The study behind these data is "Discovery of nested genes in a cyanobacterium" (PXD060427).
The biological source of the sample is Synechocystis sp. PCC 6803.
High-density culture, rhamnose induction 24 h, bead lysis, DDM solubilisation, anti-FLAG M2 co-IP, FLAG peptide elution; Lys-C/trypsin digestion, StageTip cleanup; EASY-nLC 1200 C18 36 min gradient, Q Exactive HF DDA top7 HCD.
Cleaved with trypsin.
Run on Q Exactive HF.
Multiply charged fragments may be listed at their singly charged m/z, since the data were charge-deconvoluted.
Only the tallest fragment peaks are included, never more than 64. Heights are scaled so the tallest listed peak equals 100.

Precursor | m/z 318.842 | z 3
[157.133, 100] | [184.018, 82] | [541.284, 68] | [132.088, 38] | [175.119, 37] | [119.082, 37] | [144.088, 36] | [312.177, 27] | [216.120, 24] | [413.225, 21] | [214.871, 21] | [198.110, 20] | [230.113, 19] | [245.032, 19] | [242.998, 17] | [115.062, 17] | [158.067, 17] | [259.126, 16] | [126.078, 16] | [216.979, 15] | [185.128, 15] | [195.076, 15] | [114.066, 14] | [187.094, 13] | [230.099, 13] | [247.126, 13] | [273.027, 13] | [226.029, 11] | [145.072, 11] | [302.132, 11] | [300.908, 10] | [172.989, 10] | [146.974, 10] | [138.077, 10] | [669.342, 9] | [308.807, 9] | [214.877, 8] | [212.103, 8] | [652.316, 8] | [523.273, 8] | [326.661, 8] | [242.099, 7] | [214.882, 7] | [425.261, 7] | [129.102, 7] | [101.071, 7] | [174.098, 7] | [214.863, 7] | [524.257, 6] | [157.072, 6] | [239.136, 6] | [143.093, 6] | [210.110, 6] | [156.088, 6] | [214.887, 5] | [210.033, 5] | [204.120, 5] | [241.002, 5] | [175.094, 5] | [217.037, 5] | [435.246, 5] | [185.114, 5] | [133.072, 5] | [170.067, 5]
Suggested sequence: AITQQTHR, confident, 99%
PTMs: none | Molecular formula: C39H67N15O13 | Intensity explained: 33% | Bond coverage: 6 of 7 | Protein: NAD(P)H-quinone oxidoreductase subunit K 1 (ndhK1, P19050) | Location: 185-192 | Species: Synechocystis sp. | Observed mass: 953.504 Da | Order not shown by the fragments: A1-I2
Peaks accounted for: 101.07 imm. Q, 157.13 a2, 175.12 y1, 185.13 b2, 198.11 y3-H2O++, 312.18 y2, 326.66 y5-NH3++, 413.23 y3, 523.27 y4-H2O, 524.26 y4-NH3, 541.28 y4, 652.32 y5-NH3, 669.34 y5